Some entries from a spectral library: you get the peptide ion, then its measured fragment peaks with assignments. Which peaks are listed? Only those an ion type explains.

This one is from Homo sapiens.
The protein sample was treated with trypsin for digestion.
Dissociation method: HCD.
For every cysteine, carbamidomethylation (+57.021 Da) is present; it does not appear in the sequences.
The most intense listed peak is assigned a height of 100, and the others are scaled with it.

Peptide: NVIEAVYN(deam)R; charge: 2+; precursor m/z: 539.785
136.077	18	Imm-Y
158.094	2	y1-NH3
175.120	19	y1
183.078	2	internal EA-H2O
186.125	92	a2
201.089	3	internal EA
214.120	50	b2
215.141	7	internal IE-CO
243.136	10	internal IE
272.137	4	y2-H2O
273.121	3	y2-NH3
282.147	3	internal EAV-H2O
290.148	17	y2
300.158	3	internal EAV
309.194	2	b3-H2O
314.174	5	internal IEA
327.205	15	b3
436.186	6	y3-NH3
453.213	15	y3
456.248	2	b4
527.287	2	b5
552.283	12	y4
623.320	45	y5
734.353	10	y6-H2O
752.364	67	y6
865.448	100	y7
Estimated confidence: 99%

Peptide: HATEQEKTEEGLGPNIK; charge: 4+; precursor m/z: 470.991
110.072	12	Imm-H
127.087	5	internal GP-CO
129.103	10	y1-H2O
130.087	3	y1-NH3
143.118	6	internal GL-CO
147.113	6	y1
155.082	4	internal GP
171.114	4	internal GL
181.108	7	a2
203.104	6	internal TE-CO
209.104	26	b2
212.104	11	internal PN
213.088	4	internal TE-H2O
231.099	11	internal TE
236.151	14	y4²⁺
260.198	9	y2
264.661	16	y5²⁺
269.125	11	internal GPN
302.135	5	internal ATE
310.153	5	b3
321.204	5	y6²⁺
325.188	7	internal PNI
357.215	4	y3-NH3
374.241	10	y3
382.210	10	internal LGPN
439.195	9	b4
454.218	3	b8-H2O²⁺
454.721	3	b8-H2O²⁺ M+1
463.221	4	b8²⁺
466.485	5	p-H2O⁴⁺
518.740	4	b9-H2O²⁺
527.747	14	b9²⁺
528.317	100	y5
567.254	12	b5
592.269	5	b10²⁺
611.773	23	b11-H2O²⁺
620.778	27	b11²⁺
641.401	8	y6
678.292	4	b6-H2O
696.297	25	b6
698.424	8	y7
824.393	5	b7
Estimated confidence: 99%

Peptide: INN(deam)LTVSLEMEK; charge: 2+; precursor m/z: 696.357
129.102	13	y1-H2O
200.139	9	a2
228.132	12	b2
343.159	76	b3
649.321	15	y5
687.342	18	p-H2O²⁺
736.348	65	y6
743.399	19	b7
835.419	76	y7
936.478	100	y8
1049.556	15	y9
1164.584	47	y10
Estimated confidence: 98%

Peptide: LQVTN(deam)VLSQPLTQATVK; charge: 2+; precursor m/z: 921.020
129.103	4	y1-H2O
130.087	2	y1-NH3
147.113	4	y1
187.108	6	internal N(deam)V-CO
201.124	6	internal VT
215.104	3	internal N(deam)V
217.083	2	internal TN(deam)
225.124	13	b2-NH3
228.136	3	internal QV
242.151	100	b2
246.182	2	y2
311.173	4	internal QVT-H2O
316.154	3	internal VTN(deam)
329.184	3	internal QVT
341.220	20	b3
347.230	3	y3
418.268	5	y4
424.256	6	b4-H2O
442.269	10	b4
511.286	5	internal PLTQA
539.289	6	b5-H2O
557.300	3	b5
628.371	3	a6
638.348	4	b6-H2O
647.370	14	y6
656.364	12	b6
750.913	4	y14²⁺
751.422	10	b7-H2O
769.447	6	b7
800.439	3	y15²⁺
856.465	5	b8
857.510	78	y8
966.517	4	b9-H2O
985.567	12	y9
1072.602	43	y10
1167.674	4	y11-H2O
1185.690	66	y11
1284.746	4	y12
1285.761	4	y12 M+1
1399.795	25	y13
1482.835	4	y14-H2O
1500.825	25	y14
1599.883	13	y15
Estimated confidence: 90%

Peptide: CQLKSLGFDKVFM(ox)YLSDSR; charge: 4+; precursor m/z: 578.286
171.112	4	internal LG
173.128	7	internal SL-CO
175.117	8	y1
201.123	4	internal SL
242.149	5	internal QL
245.125	6	y2-NH3
262.149	100	y2
272.069	4	b2-NH3
289.095	29	b2
309.151	5	b5²⁺
360.147	5	y3-NH3
385.156	6	b3-NH3
402.178	6	b3
447.179	4	y4-NH3
464.208	78	y4
524.260	5	b13³⁺
617.309	8	b5
638.841	7	b11²⁺
688.825	6	y11²⁺
730.384	5	b6
740.352	28	y6
790.880	8	y13²⁺
970.453	19	y8-CH4SO
1034.462	9	y8
1069.523	6	y9-CH4SO
Estimated confidence: 99%